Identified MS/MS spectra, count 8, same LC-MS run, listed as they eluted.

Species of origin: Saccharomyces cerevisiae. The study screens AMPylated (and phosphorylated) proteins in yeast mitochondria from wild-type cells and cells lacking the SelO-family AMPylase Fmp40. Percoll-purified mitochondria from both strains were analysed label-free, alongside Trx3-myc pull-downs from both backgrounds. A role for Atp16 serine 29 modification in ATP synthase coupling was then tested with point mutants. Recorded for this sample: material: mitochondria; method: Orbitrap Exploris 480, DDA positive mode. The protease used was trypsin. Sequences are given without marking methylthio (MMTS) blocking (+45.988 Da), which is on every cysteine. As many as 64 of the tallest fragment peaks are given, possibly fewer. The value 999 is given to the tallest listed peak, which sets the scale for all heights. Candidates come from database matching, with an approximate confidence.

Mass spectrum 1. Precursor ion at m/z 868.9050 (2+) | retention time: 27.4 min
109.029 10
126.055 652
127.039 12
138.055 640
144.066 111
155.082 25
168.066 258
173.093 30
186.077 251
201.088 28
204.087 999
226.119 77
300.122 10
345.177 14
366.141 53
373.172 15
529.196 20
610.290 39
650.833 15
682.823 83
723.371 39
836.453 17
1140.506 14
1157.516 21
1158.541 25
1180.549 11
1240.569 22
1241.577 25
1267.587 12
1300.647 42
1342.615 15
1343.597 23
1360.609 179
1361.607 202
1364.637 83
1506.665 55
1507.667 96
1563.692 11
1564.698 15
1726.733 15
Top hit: ATAEPSDNDILSQM[+15.9949]TK
Certainty: 90%
Labelled peaks:
mz,ion
682.823,y12++
1364.637,y12
226.119,b3-H2O
1300.647,y12-CH4SO
610.290,y5
723.371,y6
173.093,b2
155.082,b2-H2O
836.453,y7
1342.615,b13
373.172,b4
345.177,a4
1267.587,y11
1180.549,y10

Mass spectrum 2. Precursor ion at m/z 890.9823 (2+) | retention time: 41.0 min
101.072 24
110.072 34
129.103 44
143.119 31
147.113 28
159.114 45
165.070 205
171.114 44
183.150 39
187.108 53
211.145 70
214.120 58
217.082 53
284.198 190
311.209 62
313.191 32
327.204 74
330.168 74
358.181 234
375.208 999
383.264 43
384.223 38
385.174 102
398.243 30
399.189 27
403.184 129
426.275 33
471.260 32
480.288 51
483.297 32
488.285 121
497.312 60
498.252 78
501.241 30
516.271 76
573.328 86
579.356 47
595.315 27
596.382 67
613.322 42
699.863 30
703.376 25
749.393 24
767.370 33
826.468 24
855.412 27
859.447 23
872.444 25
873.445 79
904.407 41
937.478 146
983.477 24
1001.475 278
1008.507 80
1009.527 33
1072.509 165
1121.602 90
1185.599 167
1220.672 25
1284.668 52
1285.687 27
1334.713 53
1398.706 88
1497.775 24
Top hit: GIIVNVIAPHAETAM[+15.9949]TK
Certainty: 99%
Labelled peaks:
mz,ion
1001.475,y9
284.198,b3
1185.599,y11
1072.509,y10
937.478,y9-CH4SO
1121.602,y11-CH4SO
1398.706,y13
327.204,internal IVN
596.382,b6
497.312,b5
1334.713,y13-CH4SO
1284.668,y12
480.288,b5-NH3
579.356,b6-NH3
171.114,b2
129.103,y1-H2O
383.264,b4
904.407,y8
110.072,immonium H
767.370,y7
426.275,internal IVNV
313.191,internal VNV
143.119,a2
398.243,internal NVIA
699.863,y13++
501.241,y9++
147.113,y1
1220.672,y12-CH4SO
749.393,y14++
1497.775,y14
983.477,y9-H2O

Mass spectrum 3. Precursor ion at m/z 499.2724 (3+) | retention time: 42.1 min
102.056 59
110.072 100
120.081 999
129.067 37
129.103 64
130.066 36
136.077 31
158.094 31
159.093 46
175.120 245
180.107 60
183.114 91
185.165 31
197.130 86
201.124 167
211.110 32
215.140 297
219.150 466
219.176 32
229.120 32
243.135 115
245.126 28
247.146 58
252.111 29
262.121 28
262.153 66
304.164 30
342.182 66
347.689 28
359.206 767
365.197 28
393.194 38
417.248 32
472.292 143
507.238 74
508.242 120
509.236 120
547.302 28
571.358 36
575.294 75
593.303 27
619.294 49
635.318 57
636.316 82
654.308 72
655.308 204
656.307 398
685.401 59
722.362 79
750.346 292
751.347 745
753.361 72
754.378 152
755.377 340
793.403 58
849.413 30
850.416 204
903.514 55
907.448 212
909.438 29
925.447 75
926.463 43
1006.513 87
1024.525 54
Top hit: EVLNHFANVIPSR
Certainty: 99%
Labelled peaks:
mz,ion
120.081,immonium F
359.206,y3
175.120,y1
907.448,b8-H2O
201.124,a2
472.292,y4
110.072,immonium H
1006.513,b9-H2O
722.362,b6-H2O
575.294,b5-H2O
925.447,b8
262.153,y2
342.182,y3-NH3
180.107,y3++
102.056,a1
685.401,y6
793.403,b7-H2O
903.514,y8
1024.525,b9
571.358,y5
211.110,b2-H2O
229.120,b2
158.094,y1-NH3
252.111,internal NH
245.126,y2-NH3
365.197,internal LNH
593.303,b5

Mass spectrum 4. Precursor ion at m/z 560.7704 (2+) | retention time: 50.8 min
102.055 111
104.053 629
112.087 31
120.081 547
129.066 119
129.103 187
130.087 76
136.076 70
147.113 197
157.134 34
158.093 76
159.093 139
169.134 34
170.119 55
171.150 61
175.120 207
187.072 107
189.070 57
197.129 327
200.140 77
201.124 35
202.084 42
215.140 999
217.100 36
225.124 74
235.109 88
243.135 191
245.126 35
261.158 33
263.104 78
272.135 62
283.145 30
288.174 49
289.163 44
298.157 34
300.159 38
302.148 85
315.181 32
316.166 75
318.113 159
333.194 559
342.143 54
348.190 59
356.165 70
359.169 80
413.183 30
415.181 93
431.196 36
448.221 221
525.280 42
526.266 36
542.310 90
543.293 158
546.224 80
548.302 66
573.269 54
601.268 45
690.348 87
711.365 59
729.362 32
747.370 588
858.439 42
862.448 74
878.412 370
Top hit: FDFYSISNK
Certainty: 95%
Labelled peaks:
mz,ion
120.081,immonium F
147.113,y1
129.103,y1-H2O
235.109,a2
263.104,b2
130.087,y1-NH3
136.076,immonium Y
548.302,y5
348.190,y3
711.365,y6
858.439,y7
261.158,y2

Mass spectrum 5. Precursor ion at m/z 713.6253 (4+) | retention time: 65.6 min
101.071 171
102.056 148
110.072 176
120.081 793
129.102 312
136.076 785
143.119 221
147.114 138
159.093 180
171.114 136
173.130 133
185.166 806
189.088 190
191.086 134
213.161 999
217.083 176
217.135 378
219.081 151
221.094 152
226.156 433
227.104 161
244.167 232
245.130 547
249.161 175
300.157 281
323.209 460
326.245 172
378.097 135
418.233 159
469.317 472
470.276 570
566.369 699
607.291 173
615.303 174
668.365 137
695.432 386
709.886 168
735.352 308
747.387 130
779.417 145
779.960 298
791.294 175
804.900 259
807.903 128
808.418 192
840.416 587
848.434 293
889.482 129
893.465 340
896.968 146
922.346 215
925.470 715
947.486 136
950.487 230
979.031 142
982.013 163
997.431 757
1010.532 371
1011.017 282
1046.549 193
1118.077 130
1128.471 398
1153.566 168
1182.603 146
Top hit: VLIYGAGSAGLGIADQIVNHM[+15.9949]VTHGVDK
Certainty: 90%
Labelled peaks:
mz,ion
213.161,b2
185.166,a2
136.076,immonium Y
925.470,y17++
840.416,y15++
1010.532,y19++
129.102,y1-H2O
300.157,internal IAD
804.900,y14++
808.418,y15-CH4SO++
110.072,immonium H
326.245,b3
101.071,immonium Q
1153.566,y10
982.013,y18++
418.233,y4
896.968,y16++
147.114,y1
747.387,y13++
1118.077,y22++
889.482,b10

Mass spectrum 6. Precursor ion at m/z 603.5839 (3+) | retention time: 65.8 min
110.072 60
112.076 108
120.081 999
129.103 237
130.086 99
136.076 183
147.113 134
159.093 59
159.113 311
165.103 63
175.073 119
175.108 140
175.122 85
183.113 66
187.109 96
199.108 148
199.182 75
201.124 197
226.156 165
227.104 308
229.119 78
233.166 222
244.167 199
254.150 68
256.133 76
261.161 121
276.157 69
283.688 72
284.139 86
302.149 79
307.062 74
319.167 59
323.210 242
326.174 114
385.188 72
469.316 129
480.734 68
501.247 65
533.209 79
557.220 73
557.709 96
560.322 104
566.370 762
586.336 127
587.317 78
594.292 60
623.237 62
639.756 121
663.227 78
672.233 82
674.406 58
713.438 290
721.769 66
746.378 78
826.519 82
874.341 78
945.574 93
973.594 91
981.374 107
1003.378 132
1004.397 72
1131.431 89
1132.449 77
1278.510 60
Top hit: DSNTLFQECSHYYR
Certainty: 90%
Labelled peaks:
mz,ion
120.081,immonium F
136.076,immonium Y
1003.378,y7
639.756,y9++
175.073,a2
557.709,y8-NH3++
1131.431,y8
175.122,y1
874.341,y6
557.220,y8-H2O++
501.247,y3
110.072,immonium H
1278.510,y9

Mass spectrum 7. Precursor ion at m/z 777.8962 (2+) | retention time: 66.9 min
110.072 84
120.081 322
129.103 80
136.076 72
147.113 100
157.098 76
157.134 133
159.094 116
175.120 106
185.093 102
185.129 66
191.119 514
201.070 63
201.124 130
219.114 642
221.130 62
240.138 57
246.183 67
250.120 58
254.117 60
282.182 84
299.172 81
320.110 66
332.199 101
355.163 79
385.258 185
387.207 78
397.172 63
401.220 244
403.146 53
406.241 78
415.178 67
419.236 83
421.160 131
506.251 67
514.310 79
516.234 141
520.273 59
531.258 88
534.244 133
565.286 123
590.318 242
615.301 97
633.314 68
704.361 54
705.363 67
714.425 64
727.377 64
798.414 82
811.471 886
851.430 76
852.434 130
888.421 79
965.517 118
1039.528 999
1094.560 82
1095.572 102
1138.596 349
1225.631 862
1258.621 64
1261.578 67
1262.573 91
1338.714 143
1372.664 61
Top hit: AINYELFSDDIVR
Certainty: 90%
Labelled peaks:
mz,ion
120.081,immonium F
157.134,a2
175.120,y1
299.172,b3
851.430,b7
136.076,immonium Y
185.129,b2
704.361,b6

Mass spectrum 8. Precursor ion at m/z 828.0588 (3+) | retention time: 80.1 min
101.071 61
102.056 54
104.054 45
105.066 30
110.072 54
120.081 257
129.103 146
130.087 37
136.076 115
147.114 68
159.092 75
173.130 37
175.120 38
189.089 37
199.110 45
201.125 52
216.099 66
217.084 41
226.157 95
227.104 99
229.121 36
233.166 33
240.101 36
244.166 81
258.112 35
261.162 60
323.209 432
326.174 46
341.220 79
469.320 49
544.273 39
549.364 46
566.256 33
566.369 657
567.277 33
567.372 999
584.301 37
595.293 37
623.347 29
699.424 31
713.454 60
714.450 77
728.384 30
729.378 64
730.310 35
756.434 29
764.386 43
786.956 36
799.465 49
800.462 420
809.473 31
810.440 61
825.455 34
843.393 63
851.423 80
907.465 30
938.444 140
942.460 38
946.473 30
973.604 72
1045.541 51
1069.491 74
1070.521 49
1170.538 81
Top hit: SQNDVDALVEQLTMSSSDSQSIK
Certainty: 90%
Labelled peaks:
mz,ion
129.103,y1-H2O
938.444,y9
1170.538,y11
851.423,y8
1069.491,y10
147.114,y1
216.099,b2
843.393,b8
101.071,immonium Q
102.056,immonium E
104.054,immonium M
764.386,y7
942.460,b9
130.087,y1-NH3
730.310,b7